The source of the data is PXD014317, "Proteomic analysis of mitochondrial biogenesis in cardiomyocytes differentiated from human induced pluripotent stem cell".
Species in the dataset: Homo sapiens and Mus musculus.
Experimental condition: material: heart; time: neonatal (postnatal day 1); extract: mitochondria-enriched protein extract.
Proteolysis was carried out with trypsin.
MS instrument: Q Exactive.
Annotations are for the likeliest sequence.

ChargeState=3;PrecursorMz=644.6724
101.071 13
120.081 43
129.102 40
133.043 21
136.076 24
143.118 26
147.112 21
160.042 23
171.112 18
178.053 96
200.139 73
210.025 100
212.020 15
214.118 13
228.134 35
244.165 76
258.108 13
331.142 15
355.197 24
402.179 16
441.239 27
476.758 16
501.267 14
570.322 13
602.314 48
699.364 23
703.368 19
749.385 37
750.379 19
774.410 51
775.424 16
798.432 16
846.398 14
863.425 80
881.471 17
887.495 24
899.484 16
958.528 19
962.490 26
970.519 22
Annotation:
- y(1), 147.112
- y(2), 244.165
- y(4), 501.267
- y(5), 602.314
- y(6), 749.385
- y(7), 863.425
- y(8), 962.490
- b(2), 228.134
- b(5), 570.322
- b(6), 699.364
- b(7), 798.432
- b(8), 899.484
- b(9), 970.519
- y(1)-18, 129.102
- y(3)-18, 355.197
- y(7)-17, 846.398
- b(8)-18, 881.471
- b(8)-18^2, 441.239
- b(9)-18^2, 476.758
- a(2), 200.139
- int(VN), 214.118
- int(QE), 258.108
- imm(Q), 101.071
- imm(F), 120.081
What it could be:
* NIDKVEVTAVNFTQEPK | 99%
PTMs: none
Calculated mass: 1931.0000 Da
Precursor mass error: -2.4 ppm
Share of listed intensity explained: 59%
Backbone bonds with an ion: 12 of 16
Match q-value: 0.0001
Source protein: Titin (Ttn, A2ASS6)
Protein's organism: Mus musculus
Neutral mass: 1930.995 Da
Order taken from the database: N1-I2, D3-V5, Q14-E15
Further peaks fit a co-eluting peptide: GLC(+57.02)AIAQAESLR, 2+, precursor 644.84. Ions: b(2) 171.112, b(3) 331.142, b(4) 402.179, y(6) 703.368, y(7) 774.410, y(8) 887.495, y(9) 958.528